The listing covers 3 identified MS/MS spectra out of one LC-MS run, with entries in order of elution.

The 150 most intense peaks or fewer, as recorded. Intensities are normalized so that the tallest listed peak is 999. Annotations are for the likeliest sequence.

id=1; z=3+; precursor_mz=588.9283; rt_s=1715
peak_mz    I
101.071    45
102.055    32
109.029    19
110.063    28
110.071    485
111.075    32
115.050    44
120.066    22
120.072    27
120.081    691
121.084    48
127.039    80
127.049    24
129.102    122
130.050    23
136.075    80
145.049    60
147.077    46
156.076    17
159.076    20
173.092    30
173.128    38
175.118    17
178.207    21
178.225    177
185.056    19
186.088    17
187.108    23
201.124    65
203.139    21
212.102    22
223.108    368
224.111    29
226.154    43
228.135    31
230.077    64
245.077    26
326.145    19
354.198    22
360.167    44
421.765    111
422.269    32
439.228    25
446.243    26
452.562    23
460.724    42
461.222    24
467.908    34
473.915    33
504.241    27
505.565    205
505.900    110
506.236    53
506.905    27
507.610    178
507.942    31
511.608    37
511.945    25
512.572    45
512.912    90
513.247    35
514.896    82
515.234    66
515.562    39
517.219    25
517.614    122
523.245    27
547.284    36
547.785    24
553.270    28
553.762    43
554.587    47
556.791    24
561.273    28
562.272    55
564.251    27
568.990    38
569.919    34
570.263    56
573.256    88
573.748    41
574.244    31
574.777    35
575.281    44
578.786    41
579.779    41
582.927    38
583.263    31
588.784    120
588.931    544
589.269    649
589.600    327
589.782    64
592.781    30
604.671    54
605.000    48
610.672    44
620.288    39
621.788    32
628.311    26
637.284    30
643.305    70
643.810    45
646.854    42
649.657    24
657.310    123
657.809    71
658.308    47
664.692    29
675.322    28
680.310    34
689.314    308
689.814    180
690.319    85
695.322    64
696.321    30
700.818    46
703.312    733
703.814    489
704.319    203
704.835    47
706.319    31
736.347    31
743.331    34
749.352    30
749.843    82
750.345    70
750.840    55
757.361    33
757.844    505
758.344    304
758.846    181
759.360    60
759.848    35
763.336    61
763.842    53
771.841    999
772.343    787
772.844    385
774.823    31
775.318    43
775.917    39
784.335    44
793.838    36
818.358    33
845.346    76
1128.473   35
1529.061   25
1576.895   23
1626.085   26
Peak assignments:
- y2+ +FG, 223.108
- y3+ +H, 360.167
- y5+ +PY, 620.288
- y8++ +SGR, 460.724
- y10++ +GE, 553.762
- y12++ +RS, 675.322
- y14+++ +EG, 512.572
- y16+++ +GD, 569.919
- b2+ +GG, 115.050
- b3+ +D, 230.077
- b9+, 845.346
- b12++ +SGR, 573.256
- b13++ +P, 621.788
- b14++ +Y, 703.312
- b15++ +H, 771.841
- y6-NH3+, 759.360
- y13-NH3++, 695.322
- b12-NH3+, 1128.473
- b12-H2O++, 564.251
- b15-NH3++, 763.336
- precursor-H2O+++, 582.927
- precursor+++, 588.931
- internal DE, 245.077
- E immonium, 102.055
- H immonium, 110.071
- F immonium, 120.081
- Y immonium, 136.075
- H immonium isotope, 111.075
- F immonium isotope, 121.084
- y2+ isotope, 224.111
- y8++ isotope, 461.222
- precursor-H2O+++ isotope, 583.263
- precursor+++ isotope, 589.269
- precursor+++ 2nd isotope, 589.600
- b14++ isotope, 703.814
- b14++ 2nd isotope, 704.319
- b15-NH3++ isotope, 763.842
- b15++ isotope, 772.343
- b15++ 2nd isotope, 772.844
Rank 1: GGDEGRSGESGRPYHFG
Estimated probability: 0.99
Elemental formula: C73H105N25O27
Calculated mass: 1763.7612 Da
Explained intensity: 55%
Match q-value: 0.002

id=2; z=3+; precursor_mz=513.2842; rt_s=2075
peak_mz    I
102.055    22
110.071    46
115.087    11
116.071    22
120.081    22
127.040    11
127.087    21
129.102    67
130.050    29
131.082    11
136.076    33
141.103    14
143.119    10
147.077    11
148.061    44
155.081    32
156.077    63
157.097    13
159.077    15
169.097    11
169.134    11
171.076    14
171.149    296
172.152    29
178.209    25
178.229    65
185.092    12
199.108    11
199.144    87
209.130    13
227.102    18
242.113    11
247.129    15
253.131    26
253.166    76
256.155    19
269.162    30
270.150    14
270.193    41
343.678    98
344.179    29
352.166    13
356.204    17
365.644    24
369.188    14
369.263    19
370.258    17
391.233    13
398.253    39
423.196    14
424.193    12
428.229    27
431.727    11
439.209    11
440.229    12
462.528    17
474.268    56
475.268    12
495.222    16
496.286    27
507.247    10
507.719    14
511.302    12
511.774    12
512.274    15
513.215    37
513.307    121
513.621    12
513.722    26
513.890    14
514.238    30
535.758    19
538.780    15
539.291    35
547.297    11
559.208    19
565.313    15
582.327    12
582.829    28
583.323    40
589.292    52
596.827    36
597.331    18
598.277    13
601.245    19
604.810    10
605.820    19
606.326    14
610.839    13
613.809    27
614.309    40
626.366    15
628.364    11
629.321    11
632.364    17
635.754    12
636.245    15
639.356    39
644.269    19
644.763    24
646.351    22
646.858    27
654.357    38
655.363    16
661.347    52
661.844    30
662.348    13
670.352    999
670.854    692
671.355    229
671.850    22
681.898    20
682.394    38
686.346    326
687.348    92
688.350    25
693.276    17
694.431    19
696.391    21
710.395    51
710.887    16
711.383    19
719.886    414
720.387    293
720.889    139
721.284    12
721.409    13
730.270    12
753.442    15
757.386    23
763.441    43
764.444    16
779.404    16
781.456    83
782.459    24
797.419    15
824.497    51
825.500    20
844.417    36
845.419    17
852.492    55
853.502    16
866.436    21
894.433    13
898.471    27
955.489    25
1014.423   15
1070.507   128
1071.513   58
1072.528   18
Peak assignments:
- y1+ +E, 148.061
- y2+ +V, 247.129
- y4+ +RA, 474.268
- y5+ +D, 589.292
- y6+ +P, 686.346
- y6++, 343.678
- y7+ +A, 757.386
- y8+ +S, 844.417
- y10+ +PE, 1070.507
- y10++, 535.758
- y11++ +R, 613.809
- y12++ +L, 670.352
- y13++ +V, 719.886
- b2+ +VV, 199.144
- b6+, 694.431
- b7+ +S, 781.456
- b7++, 391.233
- b8+ +A, 852.492
- b11++ +PDR, 610.839
- y1-H2O+, 130.050
- y11-H2O++, 604.810
- y12-H2O++, 661.347
- y13-H2O++, 710.887
- b7-H2O+, 763.441
- a2+, 171.149
- a8+, 824.497
- internal SA-CO, 131.082
- internal AP-CO, 141.103
- internal SA, 159.077
- internal AP, 169.097
- internal PE-CO, 199.108
- internal PE, 227.102
- internal LR, 270.193
- internal PDR, 369.188
- internal VLR, 369.263
- internal APDR, 440.229
- internal LRPE, 496.286
- internal PDRAV, 539.291
- E immonium, 102.055
- a2+ isotope, 172.152
- y6++ isotope, 344.179
- y4+ isotope, 475.268
- y11++ isotope, 614.309
- y12-H2O++ isotope, 661.844
- y12-H2O++ 2nd isotope, 662.348
- y12++ isotope, 670.854
- y12++ 2nd isotope, 671.355
- y6+ isotope, 687.348
- y6+ 2nd isotope, 688.350
- y13-H2O++ isotope, 711.383
- y13++ isotope, 720.387
- y13++ 2nd isotope, 720.889
- b7-H2O+ isotope, 764.444
- b7+ isotope, 782.459
- a8+ isotope, 825.500
- y8+ isotope, 845.419
- b8+ isotope, 853.502
- y10+ isotope, 1071.513
Rank 1: VVLRPESAPDRAVE
Estimated probability: 0.99
Elemental formula: C66H112N20O22
Calculated mass: 1536.8260 Da
Explained intensity: 71%
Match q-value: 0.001

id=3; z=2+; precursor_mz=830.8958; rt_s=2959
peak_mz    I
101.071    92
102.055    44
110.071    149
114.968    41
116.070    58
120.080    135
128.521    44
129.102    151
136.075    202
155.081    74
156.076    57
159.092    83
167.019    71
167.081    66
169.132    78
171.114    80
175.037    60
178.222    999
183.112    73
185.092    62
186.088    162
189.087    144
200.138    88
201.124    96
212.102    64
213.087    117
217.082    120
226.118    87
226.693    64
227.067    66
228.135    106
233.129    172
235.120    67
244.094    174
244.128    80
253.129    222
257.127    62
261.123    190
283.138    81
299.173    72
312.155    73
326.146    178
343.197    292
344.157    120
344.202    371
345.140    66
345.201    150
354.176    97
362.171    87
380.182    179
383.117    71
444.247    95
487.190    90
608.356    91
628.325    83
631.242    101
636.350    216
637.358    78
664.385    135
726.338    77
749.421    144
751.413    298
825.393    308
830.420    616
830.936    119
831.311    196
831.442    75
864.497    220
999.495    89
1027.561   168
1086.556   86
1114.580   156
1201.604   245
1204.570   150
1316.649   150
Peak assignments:
- y1+ +P, 116.070
- y2+ +H, 253.129
- y6+, 664.385
- y7+ +S, 751.413
- y8+ +I, 864.497
- y9+ +Y, 1027.561
- y10+ +S, 1114.580
- y11+ +S, 1201.604
- y12+ +D, 1316.649
- b2+ +SE, 217.082
- b3+ +Q, 345.140
- y2-H2O+, 235.120
- a2+, 189.087
- internal GQI, 299.173
- Q immonium, 101.071
- E immonium, 102.055
- H immonium, 110.071
- Y immonium, 136.075
Rank 1: SEQDSSYISGQILHP
Estimated probability: 0.99
Elemental formula: C71H109N19O27
Calculated mass: 1659.7740 Da
Explained intensity: 25%
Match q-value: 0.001

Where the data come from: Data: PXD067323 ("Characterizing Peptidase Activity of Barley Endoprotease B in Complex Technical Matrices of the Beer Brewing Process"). The study covers Hordeum vulgare subsp. vulgare and Komagataella phaffii. The study characterises the cleavage specificity of recombinant barley endoprotease B, secreted by Komagataella phaffii, in four brewing matrices (raw barley, malt, wort and beer). Matrix extracts were incubated in triplicate with the enzyme or with water as a reference. Released peptides were analysed by peptidomics to derive cleavage motifs and gluten peptide hydrolysis. Barley, malt, wort and beer extracts buffer-exchanged (10 kDa), incubated with r-HvEPB or water (42 °C, 24 h), heat-inactivated; <10 kDa peptidome permeate collected, dried; LC-MS/MS on Orbitrap Fusion Lumos. Note that the peptides were measured with no protease digestion. Data were collected with HCD fragmentation on Orbitrap Fusion Lumos.